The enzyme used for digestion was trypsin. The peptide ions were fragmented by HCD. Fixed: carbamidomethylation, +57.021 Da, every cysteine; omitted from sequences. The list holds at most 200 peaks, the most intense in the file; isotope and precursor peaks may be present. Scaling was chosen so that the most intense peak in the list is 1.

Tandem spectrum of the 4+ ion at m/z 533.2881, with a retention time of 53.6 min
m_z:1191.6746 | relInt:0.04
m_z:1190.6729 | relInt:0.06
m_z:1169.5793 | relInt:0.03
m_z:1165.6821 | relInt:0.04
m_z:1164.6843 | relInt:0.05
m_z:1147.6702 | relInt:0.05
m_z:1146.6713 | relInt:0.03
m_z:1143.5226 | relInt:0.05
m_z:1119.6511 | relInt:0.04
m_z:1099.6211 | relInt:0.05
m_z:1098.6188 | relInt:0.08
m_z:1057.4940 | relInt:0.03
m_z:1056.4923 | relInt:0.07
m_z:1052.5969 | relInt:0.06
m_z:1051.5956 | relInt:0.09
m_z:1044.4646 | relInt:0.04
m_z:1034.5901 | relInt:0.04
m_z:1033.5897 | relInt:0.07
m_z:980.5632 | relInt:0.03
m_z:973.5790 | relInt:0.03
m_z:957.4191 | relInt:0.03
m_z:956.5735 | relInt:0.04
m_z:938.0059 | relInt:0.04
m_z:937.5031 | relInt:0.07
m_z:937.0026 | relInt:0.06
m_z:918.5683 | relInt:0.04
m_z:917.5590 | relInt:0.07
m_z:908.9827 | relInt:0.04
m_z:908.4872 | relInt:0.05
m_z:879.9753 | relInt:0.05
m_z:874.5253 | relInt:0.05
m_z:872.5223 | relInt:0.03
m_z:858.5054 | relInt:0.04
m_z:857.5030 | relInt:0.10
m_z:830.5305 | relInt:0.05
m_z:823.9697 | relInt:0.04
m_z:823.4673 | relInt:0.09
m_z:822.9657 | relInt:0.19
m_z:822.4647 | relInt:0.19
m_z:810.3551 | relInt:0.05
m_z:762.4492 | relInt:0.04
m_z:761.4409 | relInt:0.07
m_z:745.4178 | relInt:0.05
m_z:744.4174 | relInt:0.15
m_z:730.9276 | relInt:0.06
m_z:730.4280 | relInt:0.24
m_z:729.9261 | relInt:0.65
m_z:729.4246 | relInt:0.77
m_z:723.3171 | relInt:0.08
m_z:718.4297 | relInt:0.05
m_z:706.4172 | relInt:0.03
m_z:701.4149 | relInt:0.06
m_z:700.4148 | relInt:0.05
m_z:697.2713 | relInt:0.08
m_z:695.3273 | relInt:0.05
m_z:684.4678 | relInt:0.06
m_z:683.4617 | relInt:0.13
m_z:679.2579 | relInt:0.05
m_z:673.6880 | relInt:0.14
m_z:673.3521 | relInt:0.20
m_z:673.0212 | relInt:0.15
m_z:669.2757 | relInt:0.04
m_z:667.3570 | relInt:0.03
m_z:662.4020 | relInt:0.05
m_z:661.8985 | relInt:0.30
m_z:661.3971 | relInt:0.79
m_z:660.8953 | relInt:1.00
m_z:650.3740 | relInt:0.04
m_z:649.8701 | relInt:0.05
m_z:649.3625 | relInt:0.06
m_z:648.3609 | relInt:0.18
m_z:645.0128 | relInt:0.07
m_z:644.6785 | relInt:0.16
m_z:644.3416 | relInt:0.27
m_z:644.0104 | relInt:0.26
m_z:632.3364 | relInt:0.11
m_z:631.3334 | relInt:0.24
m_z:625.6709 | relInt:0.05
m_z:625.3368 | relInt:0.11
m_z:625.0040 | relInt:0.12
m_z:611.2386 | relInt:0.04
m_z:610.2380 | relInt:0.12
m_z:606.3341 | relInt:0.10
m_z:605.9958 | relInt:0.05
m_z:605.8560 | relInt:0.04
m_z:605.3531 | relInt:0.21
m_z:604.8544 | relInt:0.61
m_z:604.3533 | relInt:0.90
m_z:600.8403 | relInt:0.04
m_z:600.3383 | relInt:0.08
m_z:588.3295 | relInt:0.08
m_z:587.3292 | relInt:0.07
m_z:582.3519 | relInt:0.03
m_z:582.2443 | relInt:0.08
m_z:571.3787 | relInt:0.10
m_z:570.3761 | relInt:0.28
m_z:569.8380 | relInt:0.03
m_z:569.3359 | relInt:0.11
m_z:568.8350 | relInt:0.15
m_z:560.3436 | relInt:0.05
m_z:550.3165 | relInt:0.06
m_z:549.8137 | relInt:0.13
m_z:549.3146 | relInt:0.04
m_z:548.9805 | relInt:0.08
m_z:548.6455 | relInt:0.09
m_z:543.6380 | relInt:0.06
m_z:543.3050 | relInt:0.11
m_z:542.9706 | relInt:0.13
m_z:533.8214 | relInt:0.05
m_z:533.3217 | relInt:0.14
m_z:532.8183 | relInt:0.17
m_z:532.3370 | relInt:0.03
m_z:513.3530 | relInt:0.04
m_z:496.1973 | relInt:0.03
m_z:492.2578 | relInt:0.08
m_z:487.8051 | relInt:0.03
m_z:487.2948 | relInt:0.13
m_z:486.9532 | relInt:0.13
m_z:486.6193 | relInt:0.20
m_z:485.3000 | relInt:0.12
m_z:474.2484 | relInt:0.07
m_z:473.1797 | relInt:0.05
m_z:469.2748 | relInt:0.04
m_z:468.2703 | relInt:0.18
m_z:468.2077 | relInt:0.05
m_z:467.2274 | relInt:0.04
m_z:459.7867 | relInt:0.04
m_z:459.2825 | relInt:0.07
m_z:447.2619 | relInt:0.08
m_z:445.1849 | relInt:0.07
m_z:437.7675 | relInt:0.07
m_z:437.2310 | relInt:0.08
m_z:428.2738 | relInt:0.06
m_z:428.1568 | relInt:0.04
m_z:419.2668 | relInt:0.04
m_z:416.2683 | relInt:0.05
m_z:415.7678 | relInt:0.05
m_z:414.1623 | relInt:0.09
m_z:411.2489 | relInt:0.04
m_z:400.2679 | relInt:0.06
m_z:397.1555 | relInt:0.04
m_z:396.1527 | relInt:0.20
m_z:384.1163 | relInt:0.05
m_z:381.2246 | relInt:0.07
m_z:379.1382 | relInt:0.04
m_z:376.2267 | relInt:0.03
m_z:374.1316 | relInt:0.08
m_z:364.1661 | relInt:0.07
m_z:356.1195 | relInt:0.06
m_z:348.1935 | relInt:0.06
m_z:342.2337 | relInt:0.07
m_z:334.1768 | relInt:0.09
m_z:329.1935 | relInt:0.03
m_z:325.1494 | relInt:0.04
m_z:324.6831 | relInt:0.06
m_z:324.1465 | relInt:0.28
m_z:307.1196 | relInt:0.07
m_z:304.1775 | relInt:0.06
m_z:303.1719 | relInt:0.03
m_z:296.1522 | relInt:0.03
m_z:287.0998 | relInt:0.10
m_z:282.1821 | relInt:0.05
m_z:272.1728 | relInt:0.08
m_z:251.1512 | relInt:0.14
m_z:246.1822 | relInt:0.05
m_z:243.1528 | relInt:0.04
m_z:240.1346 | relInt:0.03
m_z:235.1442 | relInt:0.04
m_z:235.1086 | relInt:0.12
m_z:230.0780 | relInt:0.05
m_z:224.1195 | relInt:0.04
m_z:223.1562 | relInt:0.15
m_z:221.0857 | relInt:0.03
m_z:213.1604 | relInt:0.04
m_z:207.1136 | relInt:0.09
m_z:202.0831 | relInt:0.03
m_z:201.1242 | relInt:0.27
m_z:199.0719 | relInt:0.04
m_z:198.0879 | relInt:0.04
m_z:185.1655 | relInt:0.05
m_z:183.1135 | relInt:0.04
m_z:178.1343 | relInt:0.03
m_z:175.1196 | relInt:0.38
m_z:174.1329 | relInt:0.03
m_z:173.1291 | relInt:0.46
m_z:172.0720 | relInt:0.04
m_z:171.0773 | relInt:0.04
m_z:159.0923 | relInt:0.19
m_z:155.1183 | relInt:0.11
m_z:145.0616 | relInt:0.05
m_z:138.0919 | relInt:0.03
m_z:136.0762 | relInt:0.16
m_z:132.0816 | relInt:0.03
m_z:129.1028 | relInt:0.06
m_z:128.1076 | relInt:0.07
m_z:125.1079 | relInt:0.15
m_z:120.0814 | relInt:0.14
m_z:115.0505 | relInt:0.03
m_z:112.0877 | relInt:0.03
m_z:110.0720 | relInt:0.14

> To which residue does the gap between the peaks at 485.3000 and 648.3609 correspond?
Between the peaks lies a gap of 163.0609, matching tyrosine (Y), for which the residue mass is 163.0633.

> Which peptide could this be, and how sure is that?
LSGGGDWHIAYVLLYGPRR (secure)

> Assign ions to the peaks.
[(175.1196, "y1"), (428.2738, "y3"), (485.3000, "y4"), (243.1528, "y4²⁺"), (648.3609, "y5"), (324.6831, "y5²⁺"), (761.4409, "y6"), (381.2246, "y6²⁺"), (874.5253, "y7"), (437.7675, "y7²⁺"), (568.8350, "y9²⁺"), (604.3533, "y10²⁺"), (660.8953, "y11²⁺"), (729.4246, "y12²⁺"), (486.6193, "y12³⁺"), (822.4647, "y13²⁺"), (548.6455, "y13³⁺"), (879.9753, "y14²⁺"), (908.4872, "y15²⁺"), (605.9958, "y15³⁺"), (937.0026, "y16²⁺"), (625.0040, "y16³⁺"), (644.0104, "y17³⁺"), (673.0212, "y18³⁺"), (201.1242, "b2"), (810.3551, "b8"), (411.2489, "y3-NH3"), (468.2703, "y4-NH3"), (631.3334, "y5-NH3"), (744.4174, "y6-NH3"), (857.5030, "y7-NH3"), (956.5735, "y8-NH3"), (1190.6729, "y10-NH3"), (183.1135, "b2-H2O"), (240.1346, "b3-H2O"), (173.1291, "a2"), (115.0505, "GG internal"), (145.0616, "SG internal"), (172.0720, "GGG internal"), (185.1655, "VL-CO internal"), (202.0831, "SGG internal"), (207.1136, "AY-CO internal"), (213.1604, "VL internal"), (223.1562, "HI-CO internal"), (230.0780, "GGD internal"), (235.1086, "AY internal"), (251.1512, "HI internal"), (287.0998, "GGGD internal"), (296.1522, "WH-CO internal"), (324.1465, "WH internal"), (334.1768, "AYV internal"), (348.1935, "IAY internal"), (376.2267, "YVL internal"), (437.2310, "WHI internal"), (447.2619, "IAYV internal"), (474.2484, "YGPR internal"), (496.1973, "GDWH internal"), (110.0720, "imm. H"), (112.0877, "imm. R-NH3"), (136.0762, "imm. Y"), (159.0923, "imm. W"), (174.1329, "a2 isotope"), (325.1494, "WH internal isotope"), (469.2748, "y4-NH3 isotope"), (486.9532, "y12³⁺ isotope"), (548.9805, "y13³⁺ isotope"), (549.3146, "y13³⁺ 2nd isotope"), (569.3359, "y9²⁺ isotope"), (569.8380, "y9²⁺ 2nd isotope"), (604.8544, "y10²⁺ isotope"), (605.3531, "y10²⁺ 2nd isotope"), (605.8560, "y10²⁺ 3rd isotope"), (606.3341, "y15³⁺ isotope"), (625.3368, "y16³⁺ isotope"), (625.6709, "y16³⁺ 2nd isotope"), (632.3364, "y5-NH3 isotope"), (644.3416, "y17³⁺ isotope"), (644.6785, "y17³⁺ 2nd isotope"), (645.0128, "y17³⁺ 3rd isotope"), (649.3625, "y5 isotope"), (661.3971, "y11²⁺ isotope"), (661.8985, "y11²⁺ 2nd isotope"), (662.4020, "y11²⁺ 3rd isotope"), (673.3521, "y18³⁺ isotope"), (673.6880, "y18³⁺ 2nd isotope"), (729.9261, "y12²⁺ isotope"), (730.4280, "y12²⁺ 2nd isotope"), (730.9276, "y12²⁺ 3rd isotope"), (745.4178, "y6-NH3 isotope"), (762.4492, "y6 isotope"), (822.9657, "y13²⁺ isotope"), (823.4673, "y13²⁺ 2nd isotope"), (823.9697, "y13²⁺ 3rd isotope"), (858.5054, "y7-NH3 isotope"), (908.9827, "y15²⁺ isotope"), (937.5031, "y16²⁺ isotope"), (938.0059, "y16²⁺ 2nd isotope"), (1191.6746, "y10-NH3 isotope")]

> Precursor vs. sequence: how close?
theoretical_mz=533.2865; error=+2.9 ppm.

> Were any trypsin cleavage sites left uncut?
1 (after R18).

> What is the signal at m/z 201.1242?
The signal at m/z 201.1242 corresponds to b2, namely the first 2 residues (LS), charge 1+.

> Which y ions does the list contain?
y1, y3, y4, y5, y6, y7, y9, y10, y11, y12, y13, y14, y15, y16, y17 and y18.